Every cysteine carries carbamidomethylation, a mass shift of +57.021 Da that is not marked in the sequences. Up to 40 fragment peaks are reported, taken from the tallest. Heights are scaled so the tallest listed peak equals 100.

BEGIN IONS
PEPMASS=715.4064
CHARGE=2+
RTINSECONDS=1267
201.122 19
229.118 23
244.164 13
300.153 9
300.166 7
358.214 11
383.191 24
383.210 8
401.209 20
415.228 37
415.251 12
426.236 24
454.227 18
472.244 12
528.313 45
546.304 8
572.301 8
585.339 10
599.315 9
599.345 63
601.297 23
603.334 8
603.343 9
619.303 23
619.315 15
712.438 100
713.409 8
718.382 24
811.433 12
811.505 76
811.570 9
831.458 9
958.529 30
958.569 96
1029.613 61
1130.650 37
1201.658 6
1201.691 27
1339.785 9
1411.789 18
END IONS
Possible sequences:
#1 DLATAFVLALGNPK	very high
Precursor mass error: +0.4 ppm; Share of listed intensity explained: 78%; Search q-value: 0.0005; Taxon: Oryza sativa; Order taken from the database: D1-L2, P13-K14
Fragment matches:
* 201.122 = a2+
* 229.118 = b2+
* 244.164 = y2+
* 300.153 = b3+
* 358.214 = y3+
* 383.191 = b4-H2O+
* 401.209 = b4+
* 415.228 = y4+
* 454.227 = b5-H2O+
* 472.244 = b5+
* 528.313 = y5+
* 599.345 = y6+
* 601.297 = b6-H2O+
* 619.303 = b6+
* 712.438 = y7+
* 718.382 = b7+
* 811.505 = y8+
* 831.458 = b8+
* 958.569 = y9+
* 1029.613 = y10+
* 1130.650 = y11+
* 1201.691 = y12+

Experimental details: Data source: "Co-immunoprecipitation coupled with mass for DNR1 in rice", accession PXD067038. Sample origin: Oryza sativa. Anti-Flag co-immunoprecipitation from ZH11/pAct::DNR1-Flag rice extract, 3xFlag peptide elution, SDS-PAGE, in-gel trypsin digestion; nanoLC (UltiMate 3000) Q-Exactive HF-X DDA, Mascot search. Experimental condition: strain: Zhonghua 11; genotype: pAct::DNR1-Flag transgenic; treatment: anti-Flag co-immunoprecipitation of DNR1-Flag; extract: anti-Flag immunoprecipitate, gel band. Enzyme used for proteolysis: trypsin. These are CID spectra.